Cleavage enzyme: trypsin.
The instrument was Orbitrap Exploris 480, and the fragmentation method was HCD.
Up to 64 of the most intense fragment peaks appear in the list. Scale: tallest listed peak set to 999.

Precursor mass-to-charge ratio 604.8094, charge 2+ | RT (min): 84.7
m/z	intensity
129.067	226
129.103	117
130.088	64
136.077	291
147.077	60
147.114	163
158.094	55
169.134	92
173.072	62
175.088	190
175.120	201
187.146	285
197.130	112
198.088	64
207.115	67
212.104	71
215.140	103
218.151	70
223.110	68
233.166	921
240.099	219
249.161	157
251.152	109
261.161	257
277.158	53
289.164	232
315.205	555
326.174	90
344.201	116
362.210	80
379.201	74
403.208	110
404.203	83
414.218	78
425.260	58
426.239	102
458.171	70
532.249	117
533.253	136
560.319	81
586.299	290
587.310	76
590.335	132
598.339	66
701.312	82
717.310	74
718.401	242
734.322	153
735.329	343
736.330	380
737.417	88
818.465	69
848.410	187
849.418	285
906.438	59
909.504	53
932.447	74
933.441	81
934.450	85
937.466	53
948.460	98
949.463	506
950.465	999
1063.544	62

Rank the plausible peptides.
FITLW(+15.99)ENNR (90%)

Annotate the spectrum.
mz,ion
233.17,a2
261.16,b2
289.16,y2
175.12,y1
734.32,y5
532.25,y4
344.20,b3-H2O
403.21,y3
948.46,y7
362.21,b3
158.09,y1-NH3

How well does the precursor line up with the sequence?
The expected m/z is 604.8066, making the error +4.7 ppm.